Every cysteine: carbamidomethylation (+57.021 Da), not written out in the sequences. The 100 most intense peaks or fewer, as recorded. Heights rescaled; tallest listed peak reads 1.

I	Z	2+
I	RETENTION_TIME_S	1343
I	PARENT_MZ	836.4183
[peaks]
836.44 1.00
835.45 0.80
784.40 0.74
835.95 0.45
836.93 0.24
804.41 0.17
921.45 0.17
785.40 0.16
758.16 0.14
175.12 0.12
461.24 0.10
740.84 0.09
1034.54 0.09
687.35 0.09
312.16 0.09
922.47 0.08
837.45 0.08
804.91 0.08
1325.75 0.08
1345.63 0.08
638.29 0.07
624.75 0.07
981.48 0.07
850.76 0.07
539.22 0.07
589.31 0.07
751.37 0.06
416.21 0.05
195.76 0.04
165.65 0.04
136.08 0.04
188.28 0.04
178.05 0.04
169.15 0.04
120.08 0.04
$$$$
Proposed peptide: LDM(+15.99)YVLHPPSAGAER 0.90
Molecular formula: C73H114N20O23S
Theoretical neutral mass: 1670.8086 Da
Precursor mass error: +8.0 ppm
Backbone bonds with an ion: 6 of 14
Assigned peaks: 136.08 is imm. Y | 175.12 is y1 | 312.16 is b3-CH4SO | 461.24 is y9++ | 539.22 is b4 | 638.29 is b5 | 687.35 is y7 | 751.37 is b6 | 784.40 is y8 | 785.40 is y8 M+1 | 921.45 is y9 | 1034.54 is y10

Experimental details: Enzyme: trypsin. What were the spectra measured on? Q Exactive.